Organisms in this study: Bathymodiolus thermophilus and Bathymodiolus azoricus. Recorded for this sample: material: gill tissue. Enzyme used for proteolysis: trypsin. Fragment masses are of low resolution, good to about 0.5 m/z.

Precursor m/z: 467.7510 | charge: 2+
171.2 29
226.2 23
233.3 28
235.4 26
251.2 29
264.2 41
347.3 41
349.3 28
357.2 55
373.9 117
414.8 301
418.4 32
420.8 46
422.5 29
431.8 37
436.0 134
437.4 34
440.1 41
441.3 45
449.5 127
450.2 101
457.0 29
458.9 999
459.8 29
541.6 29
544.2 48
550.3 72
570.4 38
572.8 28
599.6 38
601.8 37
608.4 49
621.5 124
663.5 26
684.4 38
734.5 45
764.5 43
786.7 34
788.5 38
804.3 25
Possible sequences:
1) LGTLNSSSR: secure, 99%
Formula: C37H67N13O15; Share of listed intensity explained: 48%; Bonds covered: 5 of 8; Stretches of unproven order: L1-G2, S7-R9
Peak identities: 171.2 (b2), 349.3 (y3), 373.9 (y7-H2O²⁺), 418.4 (y4-H2O), 436.0 (y4), 458.9 (prec-H2O²⁺), 550.3 (y5), 663.5 (y6), 764.5 (y7)